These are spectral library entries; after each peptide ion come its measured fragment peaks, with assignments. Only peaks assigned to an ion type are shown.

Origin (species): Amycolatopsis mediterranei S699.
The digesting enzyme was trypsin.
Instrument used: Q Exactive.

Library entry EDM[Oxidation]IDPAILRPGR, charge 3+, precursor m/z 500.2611
#1 [141.102, 3] (internal PA-CO)
#2 [169.097, 4] (internal PA)
#3 [175.119, 5] (y(1))
#4 [217.082, 1] (a(2))
#5 [227.066, 3] (b(2)-H2O)
#6 [245.077, 1] (b(2))
#7 [263.070, 3] (internal DM[Oxidation])
#8 [282.181, 1] (internal PAI)
#9 [329.192, 4] (y(3))
#10 [374.101, 24] (b(3)-H2O)
#11 [391.751, 1] (y(7)(2+))
#12 [392.112, 1] (b(3))
#13 [431.764, 4] (y(8)-NH3(2+))
#14 [440.279, 100] (y(8)(2+))
#15 [489.278, 3] (y(9)-NH3(2+))
#16 [497.793, 19] (y(9)(2+))
#17 [551.367, 1] (internal PAILR)
#18 [554.335, 9] (y(10)(2+))
#19 [581.352, 3] (y(5)-NH3)
#20 [694.432, 2] (y(6)-NH3)
Match probability: 99%

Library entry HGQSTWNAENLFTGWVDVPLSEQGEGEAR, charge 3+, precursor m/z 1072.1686
#1 [244.107, 6] (internal GW)
#2 [246.156, 8] (y(2))
#3 [345.154, 4] (internal TGW)
#4 [432.221, 7] (y(4))
#5 [586.781, 22] (y(11)(2+))
#6 [618.278, 4] (y(6))
#7 [619.781, 12] (b(11)(2+))
#8 [746.340, 6] (y(7))
#9 [763.839, 4] (b(14)-NH3(2+))
#10 [875.385, 5] (y(8))
#11 [882.378, 5] (b(8))
#12 [962.413, 16] (y(9))
#13 [963.430, 7] (b(17)-H2O(2+))
#14 [1011.434, 4] (b(9))
#15 [1125.486, 6] (b(10))
#16 [1172.555, 100] (y(11))
#17 [1238.547, 17] (b(11))
#18 [1271.604, 7] (y(12))
#19 [1385.603, 7] (b(12))
#20 [1386.639, 28] (y(13))
#21 [1485.694, 6] (y(14))
#22 [1486.680, 12] (b(13))
#23 [1543.684, 14] (b(14))
Match probability: 99%

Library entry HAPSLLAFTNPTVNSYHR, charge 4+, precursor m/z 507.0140
#1 [157.134, 12] (internal LA-CO)
#2 [169.097, 6] (internal AP)
#3 [171.113, 16] (internal PT-CO)
#4 [175.119, 34] (y(1))
#5 [181.108, 18] (a(2))
#6 [185.129, 6] (internal LA)
#7 [191.117, 30] (internal AF-CO)
#8 [199.108, 15] (internal PT)
#9 [201.124, 8] (internal SL)
#10 [209.103, 80] (b(2))
#11 [216.098, 15] (internal TN)
#12 [219.112, 19] (internal AF)
#13 [221.129, 6] (internal FT-CO)
#14 [231.112, 6] (internal FT-H2O)
#15 [249.123, 7] (internal FT)
#16 [298.177, 7] (internal PSL)
#17 [310.182, 7] (b(6)(2+))
#18 [312.176, 14] (y(2))
#19 [375.178, 7] (b(4)-H2O)
#20 [388.195, 6] (y(6)(2+))
#21 [393.185, 28] (b(4))
#22 [475.241, 6] (y(3))
#23 [478.730, 5] (y(8)-NH3(2+))
#24 [487.245, 77] (y(8)(2+))
#25 [488.263, 33] (b(5)-H2O)
#26 [544.267, 20] (y(9)(2+))
#27 [562.272, 20] (y(4))
#28 [619.357, 62] (b(6))
#29 [676.315, 62] (y(5))
#30 [690.394, 41] (b(7))
#31 [775.383, 42] (y(6))
#32 [837.460, 5] (b(8))
#33 [876.429, 31] (y(7))
#34 [956.463, 8] (y(8)-NH3)
#35 [973.484, 100] (y(8))
#36 [1087.522, 14] (y(9))
Match probability: 99%